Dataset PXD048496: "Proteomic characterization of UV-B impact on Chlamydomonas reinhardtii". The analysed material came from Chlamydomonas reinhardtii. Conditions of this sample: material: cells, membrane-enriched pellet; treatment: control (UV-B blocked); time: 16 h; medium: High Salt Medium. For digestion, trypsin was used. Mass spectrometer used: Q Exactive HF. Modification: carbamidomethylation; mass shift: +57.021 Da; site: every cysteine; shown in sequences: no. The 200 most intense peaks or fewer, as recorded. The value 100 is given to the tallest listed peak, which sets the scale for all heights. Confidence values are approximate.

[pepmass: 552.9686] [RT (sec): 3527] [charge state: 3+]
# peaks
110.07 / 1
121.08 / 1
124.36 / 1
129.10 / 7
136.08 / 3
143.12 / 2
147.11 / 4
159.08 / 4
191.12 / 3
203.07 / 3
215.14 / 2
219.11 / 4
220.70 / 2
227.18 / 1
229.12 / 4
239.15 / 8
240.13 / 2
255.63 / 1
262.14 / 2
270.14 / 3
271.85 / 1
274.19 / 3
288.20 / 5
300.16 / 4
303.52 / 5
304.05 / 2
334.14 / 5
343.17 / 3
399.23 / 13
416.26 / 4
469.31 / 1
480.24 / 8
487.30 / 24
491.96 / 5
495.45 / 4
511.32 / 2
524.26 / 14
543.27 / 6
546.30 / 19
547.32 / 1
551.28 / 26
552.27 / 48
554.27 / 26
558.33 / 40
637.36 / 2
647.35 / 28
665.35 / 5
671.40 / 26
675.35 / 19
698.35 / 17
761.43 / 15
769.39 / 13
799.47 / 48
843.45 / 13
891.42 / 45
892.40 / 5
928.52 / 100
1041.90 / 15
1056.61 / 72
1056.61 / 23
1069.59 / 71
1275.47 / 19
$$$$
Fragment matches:
  288.20 y(2)
  416.26 y(3)
  487.30 y(4)
  558.33 y(5)
  799.47 y(7)
  928.52 y(8)
  1056.61 y(9)
  203.07 b(2)
  399.23 y(3)-NH3
  300.16 internal LDA
Likeliest peptide: DSLDAVKEQLAAQLR (almost certain)
Modified residues: none; Molecular formula: C70H121N21O25; Precursor error: -0.2 ppm; Matched intensity: 31%; Bonds covered: 8 of 14; Protein: Uncharacterized protein (CHLRE_12g509750v5, A8IKI9); Residues whose order the peaks leave open: D1-S2, L3-V6, Q9-L10, L14-R15
Likely interfering peptide: RLEFETDAFAFADK (3+, m/z 553.94): y(1) 147.11, y(2) 262.14, y(4) 480.24, b(4) 546.30, y(5) 551.28, b(5) 675.35, y(6) 698.35, b(7) 891.42